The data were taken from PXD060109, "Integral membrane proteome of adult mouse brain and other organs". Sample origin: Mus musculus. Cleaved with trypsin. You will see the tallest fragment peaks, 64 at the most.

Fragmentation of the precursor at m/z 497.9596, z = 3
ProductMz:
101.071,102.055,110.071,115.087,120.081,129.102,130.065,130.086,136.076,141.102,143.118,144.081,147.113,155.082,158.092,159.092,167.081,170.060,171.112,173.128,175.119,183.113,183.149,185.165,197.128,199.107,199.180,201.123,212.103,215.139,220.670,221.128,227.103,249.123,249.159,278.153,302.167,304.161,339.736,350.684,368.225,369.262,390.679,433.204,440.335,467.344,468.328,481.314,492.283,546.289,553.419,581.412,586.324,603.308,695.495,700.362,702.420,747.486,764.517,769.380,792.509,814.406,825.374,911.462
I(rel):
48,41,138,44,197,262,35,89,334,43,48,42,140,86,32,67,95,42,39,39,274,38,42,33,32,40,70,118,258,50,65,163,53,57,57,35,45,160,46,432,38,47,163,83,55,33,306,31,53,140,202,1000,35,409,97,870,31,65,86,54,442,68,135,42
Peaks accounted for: 175.119 (y(1)); 304.161 (y(2)); 433.204 (y(3)); 546.289 (y(4)); 603.308 (y(5)); 700.362 (y(6)); 350.684 (y(6)(2+)); 814.406 (y(7)); 911.462 (y(8)); 369.262 (b(3)); 468.328 (b(4)); 581.412 (b(5)); 339.736 (b(6)(2+)); 792.509 (b(7)); 158.092 (y(1)-17); 120.081 (b(2)-17(2+)); 440.335 (a(4)); 553.419 (a(5)); 764.517 (a(7)); 492.283 (prec-17(3+)); 143.118 (int. GL-28); 155.082 (int. PG); 171.112 (int. GL); 212.103 (int. PN); 102.055 (imm. E)
Plausible peptides: {"VRLVLPNPGLEER": "secure, 99%"}
Modified residues: none
Chemical formula: C66H114N20O19
Mass error: +0.0 ppm
Matched intensity: 64%
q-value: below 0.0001
From protein: Sodium-dependent neutral amino acid transporter B(0)AT1 (Slc6a19, Q9D687)
Position in protein: 2-14
Measured neutral mass: 1490.857 Da
Order not shown by the fragments: V1-L3